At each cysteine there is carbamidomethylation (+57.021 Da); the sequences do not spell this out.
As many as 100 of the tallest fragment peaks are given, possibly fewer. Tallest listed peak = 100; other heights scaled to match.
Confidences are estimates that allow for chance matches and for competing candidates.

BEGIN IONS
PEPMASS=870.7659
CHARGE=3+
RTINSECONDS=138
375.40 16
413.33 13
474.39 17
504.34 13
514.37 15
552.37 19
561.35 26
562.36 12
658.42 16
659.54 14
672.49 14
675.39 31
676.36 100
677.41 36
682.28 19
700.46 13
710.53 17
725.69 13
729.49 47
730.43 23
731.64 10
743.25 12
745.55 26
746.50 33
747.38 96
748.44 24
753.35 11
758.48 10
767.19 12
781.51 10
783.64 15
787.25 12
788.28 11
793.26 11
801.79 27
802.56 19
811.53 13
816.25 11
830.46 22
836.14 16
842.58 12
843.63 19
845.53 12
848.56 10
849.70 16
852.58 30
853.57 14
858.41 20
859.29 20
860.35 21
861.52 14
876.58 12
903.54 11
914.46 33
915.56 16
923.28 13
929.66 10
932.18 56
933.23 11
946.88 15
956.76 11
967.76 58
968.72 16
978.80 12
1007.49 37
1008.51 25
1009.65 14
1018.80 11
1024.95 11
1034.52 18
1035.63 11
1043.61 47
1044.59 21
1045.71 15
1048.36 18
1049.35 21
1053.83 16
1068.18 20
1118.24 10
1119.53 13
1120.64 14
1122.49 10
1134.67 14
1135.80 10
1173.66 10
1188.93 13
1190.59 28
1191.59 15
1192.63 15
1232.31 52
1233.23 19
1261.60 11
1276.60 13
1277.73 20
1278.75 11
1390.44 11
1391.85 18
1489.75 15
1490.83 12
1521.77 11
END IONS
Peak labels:
- 375.40: y_3
- 413.33: b_4
- 504.34: y_4
- 514.37: b_5
- 561.35: y_5
- 562.36: y_5 iso1
- 675.39: y_6
- 700.46: b_7
- 745.55: b_14++
- 746.50: y_7
- 845.53: y_8
- 914.46: b_9
- 915.56: b_9 iso1
- 1008.51: y_9
- 1009.65: y_9 iso1
- 1043.61: b_10
- 1044.59: b_10 iso1
- 1049.35: y_19++
- 1190.59: b_11
- 1261.60: b_12
- 1489.75: b_14
- 1490.83: b_14 iso1
Matches:
  LDIATGETIEFAEVLM[+31.9898]VANGEEVK, 0.90
Intensity explained: 23%
Bonds covered: 15 of 23
Precursor neutral mass: 2609.276 Da
Residues the ladder does not order: L1-A4, G6-E7, T8-I9, E13-V14, E22-K24

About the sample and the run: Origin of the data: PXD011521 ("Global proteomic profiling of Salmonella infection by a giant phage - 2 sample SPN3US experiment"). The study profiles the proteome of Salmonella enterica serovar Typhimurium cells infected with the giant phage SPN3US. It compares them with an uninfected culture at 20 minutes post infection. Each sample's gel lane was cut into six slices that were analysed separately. The enzyme used for digestion was trypsin. Tandem mass spectra were obtained on LTQ Orbitrap Velos. Fragment tolerance: 0.5 m/z.